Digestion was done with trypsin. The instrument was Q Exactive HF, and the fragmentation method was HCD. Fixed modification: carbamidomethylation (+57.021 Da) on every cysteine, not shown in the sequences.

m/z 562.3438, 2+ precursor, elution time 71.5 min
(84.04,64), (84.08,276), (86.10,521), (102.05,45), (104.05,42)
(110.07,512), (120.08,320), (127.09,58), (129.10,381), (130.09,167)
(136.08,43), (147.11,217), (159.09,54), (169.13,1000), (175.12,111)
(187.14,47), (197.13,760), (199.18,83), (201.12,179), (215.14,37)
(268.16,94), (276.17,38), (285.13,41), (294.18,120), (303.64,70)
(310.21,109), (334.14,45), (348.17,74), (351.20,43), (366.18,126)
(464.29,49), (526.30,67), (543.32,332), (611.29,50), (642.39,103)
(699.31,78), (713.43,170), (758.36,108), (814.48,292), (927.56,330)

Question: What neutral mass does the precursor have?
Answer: 1122.673 Da, where the mass equals 2 times (m/z − 1.00728).

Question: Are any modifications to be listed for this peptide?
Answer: Modifications to report: none.

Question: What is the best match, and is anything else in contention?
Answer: PVLTAVPGITR - almost certain

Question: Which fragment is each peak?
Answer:
86.10 → imm. L/I
169.13 → a2+
175.12 → y1+
187.14 → internal-LT-CO
197.13 → b2+
215.14 → internal-LT
268.16 → internal-AVP
276.17 → y2+
310.21 → b3+
464.29 → y9++
526.30 → y5-NH3+
543.32 → y5+
642.39 → y6+
713.43 → y7+
814.48 → y8+
927.56 → y9+